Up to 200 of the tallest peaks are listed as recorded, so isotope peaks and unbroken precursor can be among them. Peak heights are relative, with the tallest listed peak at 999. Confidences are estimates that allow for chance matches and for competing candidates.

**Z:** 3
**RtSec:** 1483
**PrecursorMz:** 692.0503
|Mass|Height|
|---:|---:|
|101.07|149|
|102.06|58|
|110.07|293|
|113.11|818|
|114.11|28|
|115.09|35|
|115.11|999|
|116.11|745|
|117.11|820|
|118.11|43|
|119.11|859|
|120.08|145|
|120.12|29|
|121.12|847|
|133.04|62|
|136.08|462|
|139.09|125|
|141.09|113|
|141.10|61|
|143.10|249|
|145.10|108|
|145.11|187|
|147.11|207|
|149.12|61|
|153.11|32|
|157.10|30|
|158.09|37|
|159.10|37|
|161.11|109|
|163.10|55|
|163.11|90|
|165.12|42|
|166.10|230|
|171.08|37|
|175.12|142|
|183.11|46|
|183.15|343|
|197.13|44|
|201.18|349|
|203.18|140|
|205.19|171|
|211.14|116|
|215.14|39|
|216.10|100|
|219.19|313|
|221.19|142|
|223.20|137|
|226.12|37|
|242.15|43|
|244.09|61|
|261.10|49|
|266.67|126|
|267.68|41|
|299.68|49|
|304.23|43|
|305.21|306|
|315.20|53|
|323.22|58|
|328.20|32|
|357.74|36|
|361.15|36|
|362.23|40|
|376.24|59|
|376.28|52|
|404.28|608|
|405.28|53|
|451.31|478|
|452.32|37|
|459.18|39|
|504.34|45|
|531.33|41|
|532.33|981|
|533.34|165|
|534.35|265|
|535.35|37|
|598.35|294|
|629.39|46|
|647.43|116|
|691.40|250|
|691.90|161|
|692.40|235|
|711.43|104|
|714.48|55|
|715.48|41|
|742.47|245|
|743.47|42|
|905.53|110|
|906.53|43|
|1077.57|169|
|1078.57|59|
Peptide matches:
1) [iTRAQ8plex]-VQPIYGGTNEIM[Oxidation]K[iTRAQ8plex] - 0.99
Mods: an iTRAQ 8-plex tag on the N-terminus, oxidation on M12 and an iTRAQ 8-plex tag on K13; Elemental formula: C78[13C]14H152N22[15N]2O27S; Intensity explained: 61%; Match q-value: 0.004; Measured neutral mass: 2073.129 Da
Peak assignments: 101.07 imm Q | 102.06 imm E | 113.11 reporter | 114.11 reporter | 115.11 reporter | 116.11 reporter | 117.11 reporter | 118.11 reporter | 119.11 reporter | 120.12 reporter | 121.12 reporter | 136.08 imm Y | 216.10 int(GGT) | 267.68 y2-CH4SO^2 | 299.68 y2^2 | 376.28 a1 | 404.28 b1 | 405.28 b1+i | 451.31 y1 | 452.32 y1+i | 504.34 a2 | 532.33 b2 | 533.34 b2+i | 534.35 y2-CH4SO | 535.35 y2-CH4SO+i | 598.35 y2 | 629.39 b3 | 647.43 y3-CH4SO | 711.43 y3 | 714.48 a4 | 715.48 a4+i | 742.47 b4 | 743.47 b4+i | 905.53 b5 | 906.53 b5+i

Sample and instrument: Digested with trypsin. Instrument of acquisition: Q Exactive.